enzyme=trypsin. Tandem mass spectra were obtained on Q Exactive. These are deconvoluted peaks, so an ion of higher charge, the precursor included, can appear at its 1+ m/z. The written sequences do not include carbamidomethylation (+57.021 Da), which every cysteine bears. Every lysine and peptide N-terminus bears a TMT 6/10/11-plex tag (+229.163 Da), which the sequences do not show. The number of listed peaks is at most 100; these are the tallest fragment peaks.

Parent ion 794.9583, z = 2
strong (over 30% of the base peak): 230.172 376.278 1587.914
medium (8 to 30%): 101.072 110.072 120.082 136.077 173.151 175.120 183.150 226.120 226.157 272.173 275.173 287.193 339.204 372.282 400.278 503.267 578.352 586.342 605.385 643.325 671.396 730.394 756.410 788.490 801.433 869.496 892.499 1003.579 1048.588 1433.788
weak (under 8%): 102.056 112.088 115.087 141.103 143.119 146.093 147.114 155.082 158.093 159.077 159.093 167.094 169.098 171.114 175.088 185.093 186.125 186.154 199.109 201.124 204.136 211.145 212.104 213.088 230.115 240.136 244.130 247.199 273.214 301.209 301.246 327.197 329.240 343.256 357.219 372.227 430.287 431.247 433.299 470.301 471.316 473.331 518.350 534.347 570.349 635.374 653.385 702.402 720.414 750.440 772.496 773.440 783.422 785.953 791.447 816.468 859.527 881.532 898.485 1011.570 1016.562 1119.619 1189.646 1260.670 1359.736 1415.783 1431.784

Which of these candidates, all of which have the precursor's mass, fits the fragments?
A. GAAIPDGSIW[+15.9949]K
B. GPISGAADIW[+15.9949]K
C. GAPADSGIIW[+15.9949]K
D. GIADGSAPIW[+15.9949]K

Choose D, GIADGSAPIW[+15.9949]K. Totals of matched b and y ions: 5 for A, 5 for B, 5 for C and 14 for D.

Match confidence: 90%
Annotated peaks: y1 at 376.278 | y2 at 578.352 | y4 at 788.490 | y5 at 859.527 | y7 at 1003.579 | y9 at 1189.646 | b1 at 287.193 | b2 at 400.278 | b3 at 471.316 | b4 at 586.342 | b6 at 730.394 | b7 at 801.433 | b8 at 898.485 | b9 at 1011.570 | b7-H2O at 783.422 | a2 at 372.282 | a6 at 702.402 | a7 at 773.440 | parent-H2O++ at 785.953 | imm(W) at 159.093 | whole tag at 230.172